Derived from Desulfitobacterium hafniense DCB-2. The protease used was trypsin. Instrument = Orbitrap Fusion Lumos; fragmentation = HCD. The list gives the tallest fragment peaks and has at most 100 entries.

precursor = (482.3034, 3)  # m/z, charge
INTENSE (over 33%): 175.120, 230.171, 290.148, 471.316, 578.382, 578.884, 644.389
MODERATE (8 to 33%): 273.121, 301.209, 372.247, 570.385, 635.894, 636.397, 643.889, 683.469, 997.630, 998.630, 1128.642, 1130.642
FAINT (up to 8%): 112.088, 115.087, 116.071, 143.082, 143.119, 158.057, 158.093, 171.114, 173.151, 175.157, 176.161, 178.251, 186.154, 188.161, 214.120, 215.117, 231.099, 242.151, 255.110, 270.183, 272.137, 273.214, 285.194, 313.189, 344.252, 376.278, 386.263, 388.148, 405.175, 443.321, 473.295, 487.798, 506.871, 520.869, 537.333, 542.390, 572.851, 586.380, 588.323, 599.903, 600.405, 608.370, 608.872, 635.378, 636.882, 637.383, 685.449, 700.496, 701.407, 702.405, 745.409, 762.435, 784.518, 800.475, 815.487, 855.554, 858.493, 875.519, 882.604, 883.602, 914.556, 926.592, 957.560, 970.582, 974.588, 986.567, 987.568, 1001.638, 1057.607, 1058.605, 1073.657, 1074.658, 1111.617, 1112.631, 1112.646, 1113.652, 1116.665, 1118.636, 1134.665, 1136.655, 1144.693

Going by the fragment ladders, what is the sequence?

The 3+ precursor at m/z 482.3034 corresponds to a neutral mass of 1443.888 Da.

y ladder, starting at 19.018 for water plus a proton, read from the C-terminus:
y1 175.120: +156.102 = R
y2 290.148: +115.028 = D
y3 405.175: +115.027 = D
y4 762.435: +357.260 = K(+229.16)
y5 875.519: +113.084 = L/I
y6 974.588: +99.069 = V
y7 1073.657: +99.069 = V
y8 1144.693: +71.036 = A
Difference between MH+ and the last y ion: 300.20 = A with the terminal +229.16

The b series is read from the N-terminus and starts from a proton (1.007):
b1 301.209: +300.202 = A with the terminal +229.16
b2 372.247: +71.038 = A
b3 471.316: +99.069 = V
b4 570.385: +99.069 = V
b5 683.469: +113.084 = L/I

The spectrum matches (tmt)-AAVVIK(tmt)DDR, whose calculated mass is 1443.882 Da. The masses do not tell L from I, so that choice is not read from the ladders.

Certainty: 0.99
Labelled peaks: y2 = 290.148 | y1 = 175.120 | b7²⁺ isotope = 578.884 | b7²⁺ = 578.382 | b3 = 471.316 | tag ion = 230.171 | b4 = 570.385 | b2 = 372.247 | b8²⁺ isotope = 636.397 | b1 = 301.209 | b8²⁺ = 635.894 | b5 = 683.469 | y2-NH3 = 273.121 | y1-NH3 = 158.093 | b6²⁺ = 520.869 | a1 = 273.214 | a3 = 443.321 | y8²⁺ = 572.851 | a4 = 542.390 | y6 = 974.588 | IK(tmt)D internal = 586.380 | VIK(tmt)D internal = 685.449 | y4-NH3 = 745.409 | a2 = 344.252 | y5 = 875.519 | y3 = 405.175 | y5-NH3 = 858.493 | K(tmt)D internal = 473.295 | IK(tmt)DD internal = 701.407 | K(tmt)DD internal = 588.323 | Imm-R-NH3 = 112.088 | y4 = 762.435 | y6²⁺ = 487.798 | y6-NH3 = 957.560 | y7²⁺ = 537.333 | y3-NH3 = 388.148 | y7 isotope = 1074.658 | y7 = 1073.657 | y8 = 1144.693 | y2-H2O = 272.137 | AVV internal = 270.183 | AV-CO internal = 143.119 | AV internal = 171.114